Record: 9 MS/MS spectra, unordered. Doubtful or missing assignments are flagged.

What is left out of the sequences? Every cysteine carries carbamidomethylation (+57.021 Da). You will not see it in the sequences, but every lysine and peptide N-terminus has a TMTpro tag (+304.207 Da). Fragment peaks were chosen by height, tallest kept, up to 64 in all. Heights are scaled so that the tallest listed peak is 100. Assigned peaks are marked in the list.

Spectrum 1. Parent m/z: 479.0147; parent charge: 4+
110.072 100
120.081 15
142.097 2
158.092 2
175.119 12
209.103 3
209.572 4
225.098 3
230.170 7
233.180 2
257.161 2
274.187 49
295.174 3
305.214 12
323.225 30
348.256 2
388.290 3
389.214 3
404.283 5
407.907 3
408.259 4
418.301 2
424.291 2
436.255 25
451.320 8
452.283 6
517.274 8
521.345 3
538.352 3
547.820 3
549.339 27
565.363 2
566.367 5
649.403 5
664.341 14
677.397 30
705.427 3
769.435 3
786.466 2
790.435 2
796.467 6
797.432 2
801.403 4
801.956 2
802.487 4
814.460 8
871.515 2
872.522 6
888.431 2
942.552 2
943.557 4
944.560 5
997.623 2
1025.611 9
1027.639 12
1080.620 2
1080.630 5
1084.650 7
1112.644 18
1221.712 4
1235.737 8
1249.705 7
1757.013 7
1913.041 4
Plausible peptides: no reliable match
Precursor neutral mass: 1912.030 Da

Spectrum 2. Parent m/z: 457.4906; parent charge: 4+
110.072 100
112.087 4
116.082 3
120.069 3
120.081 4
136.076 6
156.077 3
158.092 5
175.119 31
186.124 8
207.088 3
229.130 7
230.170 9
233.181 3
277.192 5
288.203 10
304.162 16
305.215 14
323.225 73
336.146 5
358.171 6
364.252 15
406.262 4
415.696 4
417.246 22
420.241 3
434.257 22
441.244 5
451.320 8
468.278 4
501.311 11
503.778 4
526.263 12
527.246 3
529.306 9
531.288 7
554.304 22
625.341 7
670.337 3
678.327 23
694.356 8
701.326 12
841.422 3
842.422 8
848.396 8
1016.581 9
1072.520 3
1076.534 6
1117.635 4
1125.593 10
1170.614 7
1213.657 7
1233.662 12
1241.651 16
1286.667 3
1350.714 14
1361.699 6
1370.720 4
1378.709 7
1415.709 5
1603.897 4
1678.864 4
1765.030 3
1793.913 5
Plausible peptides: no confident match
Precursor neutral mass: 1825.933 Da

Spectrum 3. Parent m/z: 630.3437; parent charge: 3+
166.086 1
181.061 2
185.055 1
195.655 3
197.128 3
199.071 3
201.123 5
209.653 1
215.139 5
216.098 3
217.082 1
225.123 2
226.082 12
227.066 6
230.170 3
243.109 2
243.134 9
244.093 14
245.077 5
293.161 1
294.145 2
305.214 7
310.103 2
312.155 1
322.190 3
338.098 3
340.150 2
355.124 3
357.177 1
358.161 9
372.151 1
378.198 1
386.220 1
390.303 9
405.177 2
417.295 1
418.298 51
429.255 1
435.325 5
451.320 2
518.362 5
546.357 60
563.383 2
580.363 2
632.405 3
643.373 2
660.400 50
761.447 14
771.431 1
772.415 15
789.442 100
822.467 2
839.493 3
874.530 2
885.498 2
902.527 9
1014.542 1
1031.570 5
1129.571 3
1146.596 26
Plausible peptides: no peptide assigned
Precursor neutral mass: 1888.009 Da

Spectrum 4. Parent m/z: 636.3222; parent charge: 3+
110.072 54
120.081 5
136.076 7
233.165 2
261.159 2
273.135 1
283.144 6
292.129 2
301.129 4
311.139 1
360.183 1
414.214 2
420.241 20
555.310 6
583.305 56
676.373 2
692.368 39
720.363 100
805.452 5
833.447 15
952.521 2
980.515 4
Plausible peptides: none found
Precursor neutral mass: 1905.945 Da

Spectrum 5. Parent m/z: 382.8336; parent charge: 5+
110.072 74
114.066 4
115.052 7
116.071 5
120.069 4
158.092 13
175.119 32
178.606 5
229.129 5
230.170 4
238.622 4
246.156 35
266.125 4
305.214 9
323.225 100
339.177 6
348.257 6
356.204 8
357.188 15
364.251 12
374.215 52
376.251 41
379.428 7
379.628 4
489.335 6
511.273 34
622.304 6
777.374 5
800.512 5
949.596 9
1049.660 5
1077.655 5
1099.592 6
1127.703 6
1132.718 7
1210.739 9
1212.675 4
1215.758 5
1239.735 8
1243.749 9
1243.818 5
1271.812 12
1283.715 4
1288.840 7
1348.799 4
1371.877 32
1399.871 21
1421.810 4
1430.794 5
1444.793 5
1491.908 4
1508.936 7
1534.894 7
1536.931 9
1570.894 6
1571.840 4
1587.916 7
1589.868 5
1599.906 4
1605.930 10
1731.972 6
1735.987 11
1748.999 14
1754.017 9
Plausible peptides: unknown
Precursor neutral mass: 1909.132 Da

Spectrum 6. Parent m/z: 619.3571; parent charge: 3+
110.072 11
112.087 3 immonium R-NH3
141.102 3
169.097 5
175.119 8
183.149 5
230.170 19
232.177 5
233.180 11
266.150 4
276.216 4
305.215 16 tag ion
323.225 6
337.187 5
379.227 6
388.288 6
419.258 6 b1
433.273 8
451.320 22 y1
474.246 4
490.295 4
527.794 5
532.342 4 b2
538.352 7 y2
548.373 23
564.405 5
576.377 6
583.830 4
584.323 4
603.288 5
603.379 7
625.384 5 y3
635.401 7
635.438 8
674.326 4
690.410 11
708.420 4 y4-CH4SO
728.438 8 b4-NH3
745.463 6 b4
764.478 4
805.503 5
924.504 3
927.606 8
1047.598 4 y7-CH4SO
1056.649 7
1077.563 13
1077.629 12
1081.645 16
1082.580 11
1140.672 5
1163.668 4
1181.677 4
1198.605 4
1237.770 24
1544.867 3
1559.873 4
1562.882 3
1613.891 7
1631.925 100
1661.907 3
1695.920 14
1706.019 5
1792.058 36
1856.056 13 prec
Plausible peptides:
* NIGRPIEM(ox)SSK (0.85)
* another sequence or form (0.15)
Molecular formula: C67[13C]14H140N18[15N]4O24S
Monoisotopic mass: 1855.0483 Da
Precursor error: +0.6 ppm
Explained intensity: 17%
Precursor neutral mass: 1855.049 Da

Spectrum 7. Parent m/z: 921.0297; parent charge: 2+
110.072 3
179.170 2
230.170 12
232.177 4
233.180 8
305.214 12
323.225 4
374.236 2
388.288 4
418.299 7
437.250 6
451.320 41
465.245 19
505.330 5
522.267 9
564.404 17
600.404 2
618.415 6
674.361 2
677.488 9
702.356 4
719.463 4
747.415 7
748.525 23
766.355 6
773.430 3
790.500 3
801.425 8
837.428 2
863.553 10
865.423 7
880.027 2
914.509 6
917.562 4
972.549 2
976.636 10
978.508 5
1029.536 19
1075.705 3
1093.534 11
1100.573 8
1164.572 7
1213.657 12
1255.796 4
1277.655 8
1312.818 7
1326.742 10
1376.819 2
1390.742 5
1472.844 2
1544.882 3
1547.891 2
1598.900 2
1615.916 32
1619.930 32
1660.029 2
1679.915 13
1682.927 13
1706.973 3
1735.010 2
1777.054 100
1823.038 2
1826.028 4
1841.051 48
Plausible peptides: no peptide assigned
Precursor neutral mass: 1840.045 Da

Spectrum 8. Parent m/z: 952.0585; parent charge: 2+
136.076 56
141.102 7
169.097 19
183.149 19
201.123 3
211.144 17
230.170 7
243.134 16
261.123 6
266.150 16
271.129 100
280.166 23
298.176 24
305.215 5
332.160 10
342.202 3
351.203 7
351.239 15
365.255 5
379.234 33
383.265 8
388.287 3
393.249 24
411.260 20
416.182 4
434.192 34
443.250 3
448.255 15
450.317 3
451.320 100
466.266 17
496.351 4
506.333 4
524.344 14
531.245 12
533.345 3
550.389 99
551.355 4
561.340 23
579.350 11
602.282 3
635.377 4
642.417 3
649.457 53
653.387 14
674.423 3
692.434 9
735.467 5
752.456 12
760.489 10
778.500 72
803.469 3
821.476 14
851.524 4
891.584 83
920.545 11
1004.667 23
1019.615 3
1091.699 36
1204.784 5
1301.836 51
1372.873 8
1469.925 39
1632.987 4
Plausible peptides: not identified
Precursor neutral mass: 1902.102 Da

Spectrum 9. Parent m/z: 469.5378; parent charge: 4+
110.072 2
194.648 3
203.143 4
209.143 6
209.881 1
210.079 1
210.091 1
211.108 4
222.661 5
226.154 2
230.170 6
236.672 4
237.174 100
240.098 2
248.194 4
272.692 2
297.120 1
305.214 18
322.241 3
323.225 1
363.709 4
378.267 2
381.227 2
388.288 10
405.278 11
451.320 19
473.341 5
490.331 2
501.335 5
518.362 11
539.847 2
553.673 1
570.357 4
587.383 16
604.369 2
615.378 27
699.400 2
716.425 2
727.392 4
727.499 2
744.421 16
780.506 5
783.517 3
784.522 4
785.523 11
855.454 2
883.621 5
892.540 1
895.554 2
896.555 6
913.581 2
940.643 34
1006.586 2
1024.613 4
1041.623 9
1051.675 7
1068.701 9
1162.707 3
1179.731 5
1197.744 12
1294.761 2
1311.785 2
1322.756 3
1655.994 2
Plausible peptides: no confident match
Precursor neutral mass: 1874.122 Da

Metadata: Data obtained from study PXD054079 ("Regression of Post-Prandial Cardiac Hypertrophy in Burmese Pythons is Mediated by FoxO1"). The specimen is from Python bivittatus. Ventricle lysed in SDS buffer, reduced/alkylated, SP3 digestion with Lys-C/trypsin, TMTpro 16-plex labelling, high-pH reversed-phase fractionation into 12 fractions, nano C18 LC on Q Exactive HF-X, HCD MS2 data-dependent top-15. Proteolysis was carried out with trypsin. Instrument used: Q Exactive HF-X. Fragment m/z values are singly charged equivalents where a charge could be assigned, and as recorded otherwise.